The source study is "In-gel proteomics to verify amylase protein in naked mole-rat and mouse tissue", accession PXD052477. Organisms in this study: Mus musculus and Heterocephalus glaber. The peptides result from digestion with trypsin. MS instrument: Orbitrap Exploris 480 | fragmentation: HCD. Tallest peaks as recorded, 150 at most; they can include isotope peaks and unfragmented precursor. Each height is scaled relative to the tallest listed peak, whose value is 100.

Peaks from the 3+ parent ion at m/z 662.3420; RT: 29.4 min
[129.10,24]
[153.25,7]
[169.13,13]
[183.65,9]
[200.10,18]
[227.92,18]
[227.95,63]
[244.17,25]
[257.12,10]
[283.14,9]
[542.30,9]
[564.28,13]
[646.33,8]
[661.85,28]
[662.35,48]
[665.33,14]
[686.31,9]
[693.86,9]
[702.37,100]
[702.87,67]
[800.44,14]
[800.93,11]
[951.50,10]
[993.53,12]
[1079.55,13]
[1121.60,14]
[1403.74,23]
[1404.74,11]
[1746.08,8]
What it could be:
- AQGEPVPGQQSLKTPYER: 0.90
PTMs: none; Formula: C86H137N25O29; Calculated monoisotopic mass: 1984.0014 Da; Cleavages seen: 8 of 17
Interpreted peaks:
702.37: y12++
702.87: y12++ 13C
1403.74: y12
200.10: b2
665.33: y5
800.44: y14++
1121.60: y9
564.28: y4
993.53: y8
1404.74: y12 13C
257.12: b3
693.86: y12-NH3++